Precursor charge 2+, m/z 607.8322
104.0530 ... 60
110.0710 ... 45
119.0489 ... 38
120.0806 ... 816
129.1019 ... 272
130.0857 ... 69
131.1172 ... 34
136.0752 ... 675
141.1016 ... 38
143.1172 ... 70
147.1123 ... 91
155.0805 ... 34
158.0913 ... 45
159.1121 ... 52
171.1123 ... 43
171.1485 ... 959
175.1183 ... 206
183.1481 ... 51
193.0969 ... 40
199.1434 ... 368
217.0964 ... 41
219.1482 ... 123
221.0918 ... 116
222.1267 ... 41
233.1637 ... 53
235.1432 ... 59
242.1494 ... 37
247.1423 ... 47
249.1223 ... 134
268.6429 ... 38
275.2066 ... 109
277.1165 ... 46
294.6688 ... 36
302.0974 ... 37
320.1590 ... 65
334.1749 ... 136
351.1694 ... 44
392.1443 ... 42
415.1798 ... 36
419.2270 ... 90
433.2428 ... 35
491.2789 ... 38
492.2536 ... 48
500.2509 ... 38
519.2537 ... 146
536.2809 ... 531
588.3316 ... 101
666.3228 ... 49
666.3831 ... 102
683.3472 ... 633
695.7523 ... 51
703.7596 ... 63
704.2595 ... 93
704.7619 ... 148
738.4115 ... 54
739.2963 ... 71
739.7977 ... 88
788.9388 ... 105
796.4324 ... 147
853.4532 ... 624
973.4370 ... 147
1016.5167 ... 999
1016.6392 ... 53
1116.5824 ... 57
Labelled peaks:
y1 +R	175.1183
y4 +PTY	536.2809
y5 +F	683.3472
y6 +I	796.4324
y7 +G	853.4532
y8 +Y	1016.5167
b2 +VV	199.1434
b4 +YG	419.2270
y1-NH3	158.0913
y4-NH3	519.2537
y5-NH3	666.3228
y8-NH3 2+	500.2509
a2	171.1485
internal-GI-CO	143.1172
internal-GI	171.1123
internal-YG-CO	193.0969
internal-YG	221.0918
internal-VYG	320.1590
internal-YGI	334.1749
internal-VYGI	433.2428
immonium F	120.0806
immonium Y	136.0752
Ranked matches:
#1 VVYGIFPTYR (confidence 99%)
PTMs: none | Elemental formula: C60H87N13O14 | Theoretical neutral mass: 1213.6495 Da | Precursor mass error: +0.2 ppm | Cleavages seen: 6 of 9 | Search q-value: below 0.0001 | Precursor neutral mass: 1213.650 Da | Order taken from the database: P7-Y9

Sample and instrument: Digest: trypsin. Mass spectrometer: Q Exactive HF. Fragmentation method: HCD.